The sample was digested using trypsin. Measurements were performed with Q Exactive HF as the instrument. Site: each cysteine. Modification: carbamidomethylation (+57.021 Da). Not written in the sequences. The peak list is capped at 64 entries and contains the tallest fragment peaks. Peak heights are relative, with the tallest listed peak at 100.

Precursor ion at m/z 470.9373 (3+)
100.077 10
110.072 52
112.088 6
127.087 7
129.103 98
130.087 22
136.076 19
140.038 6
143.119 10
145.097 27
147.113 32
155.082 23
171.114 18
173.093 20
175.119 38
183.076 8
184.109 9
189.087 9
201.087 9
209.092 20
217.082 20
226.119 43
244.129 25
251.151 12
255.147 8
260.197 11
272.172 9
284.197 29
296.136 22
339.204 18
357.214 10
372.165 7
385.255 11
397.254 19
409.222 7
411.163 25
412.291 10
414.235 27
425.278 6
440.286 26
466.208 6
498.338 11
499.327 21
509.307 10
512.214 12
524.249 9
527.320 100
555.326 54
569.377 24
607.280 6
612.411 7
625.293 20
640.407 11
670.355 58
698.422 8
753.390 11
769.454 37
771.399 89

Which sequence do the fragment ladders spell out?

Given a precursor m/z of 470.9373 and a charge of 3+, the neutral mass equals 1409.790 Da.

y ladder as read from the C-terminus, with water plus a proton (19.018) as the base:
y1 147.113: +128.095 = K
y2 260.197: +113.084 = L/I
y3 397.254: +137.057 = H
y5 555.326: +158.072 = a gap consistent with A + S, or G + T
y6 670.355: +115.029 = D
y7 771.399: +101.044 = T
MH+ exceeds the last y ion by 639.40, corresponding to a gap, not read here

b series, read from the N-terminus, starting from a proton (1.007):
b2 244.129: +243.122 = a gap consistent with D + K, or R + S
b3 357.214: +113.085 = L/I
b4 414.235: +57.021 = G
b5 527.320: +113.085 = L/I
b6 640.407: +113.087 = L/I

The steps fix {243.122}LGLLTD{158.072}HLK, where a mass stands for residues that they leave open. L = Leu or Ile.

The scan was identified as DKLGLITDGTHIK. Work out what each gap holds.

- DK: calculated 243.122, observed 243.122
- GT: calculated 158.069, observed 158.072
Its calculated mass is 1409.788 Da, and the precursor gives 1409.790.

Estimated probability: 99%
Matched peaks: 110.072 imm H, 129.103 y1-H2O, 130.087 y1-NH3, 143.119 internal LG-CO, 147.113 y1, 171.114 internal LG, 189.087 internal TD-CO, 217.082 internal TD, 226.119 b2-H2O, 244.129 b2, 251.151 internal HI, 260.197 y2, 284.197 internal LGL, 296.136 internal GTH, 339.204 b3-H2O, 357.214 b3, 397.254 y3, 409.222 internal GTHI, 411.163 internal DGTH, 412.291 internal KLGL, 414.235 b4, 499.327 a5, 509.307 b5-H2O, 527.320 b5, 555.326 y5, 612.411 a6, 640.407 b6, 670.355 y6, 753.390 y7-H2O, 771.399 y7
Probable co-eluting peptide: ATAEALLPR (2+), giving 173.093 b2, 175.119 y1, 272.172 y2, 385.255 y3, 498.338 y4, 569.377 y5, 698.422 y6, 769.454 y7